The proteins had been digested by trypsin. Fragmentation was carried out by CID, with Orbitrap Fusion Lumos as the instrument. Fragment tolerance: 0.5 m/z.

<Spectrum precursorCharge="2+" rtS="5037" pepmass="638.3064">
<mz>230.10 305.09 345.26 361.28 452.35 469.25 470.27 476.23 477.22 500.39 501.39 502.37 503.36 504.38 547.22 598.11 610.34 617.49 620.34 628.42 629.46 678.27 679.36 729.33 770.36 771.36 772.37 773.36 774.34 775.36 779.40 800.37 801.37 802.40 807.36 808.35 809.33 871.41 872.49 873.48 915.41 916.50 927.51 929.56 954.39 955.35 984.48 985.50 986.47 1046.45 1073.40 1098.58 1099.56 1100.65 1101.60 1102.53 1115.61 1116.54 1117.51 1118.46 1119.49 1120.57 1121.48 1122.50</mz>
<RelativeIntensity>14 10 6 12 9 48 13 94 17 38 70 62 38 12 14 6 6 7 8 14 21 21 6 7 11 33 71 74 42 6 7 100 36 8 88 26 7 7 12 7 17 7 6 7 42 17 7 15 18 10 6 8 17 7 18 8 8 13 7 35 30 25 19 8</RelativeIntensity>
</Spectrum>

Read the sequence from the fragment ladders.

Precursor record: m/z 638.3064 | charge 2+ | neutral mass 1274.598 Da.

Starting from water plus a proton (19.018), the y series reads from the C-terminus:
y 469.25: +450.23 = a stretch that the mass alone does not identify
y 729.33: +260.08 = a gap, perhaps E + M, or F + L/I, or L/I + M(+15.99), or P + Y
y 800.37: +71.04 = A
y 915.41: +115.04 = D
What is left from the last y ion to MH+: 360.20 = M with the terminal +229.16

Start at 1.007 (a proton) and follow the b series from the N-terminus:
b1 361.28: +360.27 = M with the terminal +229.16
b2 476.23: +114.95 = D
b3 547.22: +70.99 = A
b4 678.27: +131.05 = M
b5 807.36: +129.09 = E
b6 954.39: +147.03 = F
b7 1101.60: +147.21 = F
What remains between the final b ion and the whole peptide (MH+, less water)? 155.99 = R

With a calculated mass of 1274.599 Da, [+229.1629]-MDAMEFFR is the matched peptide.

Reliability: almost certain, 99%
Marked peaks:
mz,ion
305.09,y2-NH3
361.28,b1
469.25,y3
470.27,y3 13C
476.23,b2
477.22,b2 13C
547.22,b3
629.46,prec-H2O++
678.27,b4
679.36,b4 13C
729.33,y5
779.40,a5
800.37,y6
801.37,y6 13C
807.36,b5
808.35,b5 13C
915.41,y7
916.50,y7 13C
954.39,b6
955.35,b6 13C
1073.40,a7
1101.60,b7
1102.53,b7 13C